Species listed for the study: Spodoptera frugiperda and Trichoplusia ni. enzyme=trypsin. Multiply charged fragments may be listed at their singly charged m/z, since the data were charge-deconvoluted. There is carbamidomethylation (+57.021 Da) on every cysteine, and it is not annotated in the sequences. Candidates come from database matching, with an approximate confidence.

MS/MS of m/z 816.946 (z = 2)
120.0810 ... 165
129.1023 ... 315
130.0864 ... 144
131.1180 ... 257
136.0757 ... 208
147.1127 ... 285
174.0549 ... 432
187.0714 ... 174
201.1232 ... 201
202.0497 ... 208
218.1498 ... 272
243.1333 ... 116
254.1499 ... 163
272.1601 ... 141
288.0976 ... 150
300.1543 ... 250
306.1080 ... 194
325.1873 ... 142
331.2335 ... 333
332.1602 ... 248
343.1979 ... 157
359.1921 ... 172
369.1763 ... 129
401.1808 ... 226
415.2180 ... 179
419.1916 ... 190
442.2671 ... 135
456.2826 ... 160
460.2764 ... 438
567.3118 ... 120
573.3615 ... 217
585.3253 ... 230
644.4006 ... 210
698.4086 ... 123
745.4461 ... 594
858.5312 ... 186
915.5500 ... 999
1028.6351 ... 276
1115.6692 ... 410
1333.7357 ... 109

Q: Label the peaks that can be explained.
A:
915.55: y9
745.45: y7
460.28: y4
1115.67: y11
331.23: y3
129.10: y1-18
147.11: y1
1028.64: y10
218.15: y2
300.15: b3
332.16: internal IW[+31.9898]
401.18: internal IW[+31.9898]S-18
573.36: y5
644.40: y6
201.12: y2-17
306.11: internal W[+31.9898]S
419.19: internal IW[+31.9898]S
858.53: y8
415.22: internal TAIE
187.07: b2
343.20: internal GITA
288.10: internal W[+31.9898]S-18
130.09: y1-17
272.16: a3
442.27: y4-18
243.13: internal IE
1333.74: y12

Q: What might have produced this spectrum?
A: ADIW[+31.9898]SLGITAIELAK (confidence 0.90)

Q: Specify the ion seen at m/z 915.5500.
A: You are looking at y9 at m/z 915.5500, which corresponds to the last 9 residues (GITAIELAK), charge 1+.

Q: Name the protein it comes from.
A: non-specific serine/threonine protein kinase (LOC118273005, A0A9R0D9S7, Spodoptera frugiperda), residues 280 to 294 (not unique: other genes encoding it, 2).